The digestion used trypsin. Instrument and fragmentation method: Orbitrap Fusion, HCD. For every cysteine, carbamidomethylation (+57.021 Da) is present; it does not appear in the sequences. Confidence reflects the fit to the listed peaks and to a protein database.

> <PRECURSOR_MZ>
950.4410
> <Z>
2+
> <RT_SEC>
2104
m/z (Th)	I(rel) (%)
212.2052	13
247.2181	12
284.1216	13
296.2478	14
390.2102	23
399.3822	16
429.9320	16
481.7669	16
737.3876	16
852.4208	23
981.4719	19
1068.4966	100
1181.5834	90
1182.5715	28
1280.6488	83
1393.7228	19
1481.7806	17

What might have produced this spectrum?
DSGCSIVLSEDTFVSQR - 99%

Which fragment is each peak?
390.21 y3 | 737.39 y6 | 852.42 y7 | 981.47 y8 | 1068.50 y9 | 1181.58 y10 | 1280.65 y11 | 1393.72 y12

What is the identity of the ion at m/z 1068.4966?
mz=1068.4966; ion=y9; description=the last 9 residues (SEDTFVSQR), charge 1+

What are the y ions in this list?
y3, y6, y7, y8, y9, y10, y11 and y12.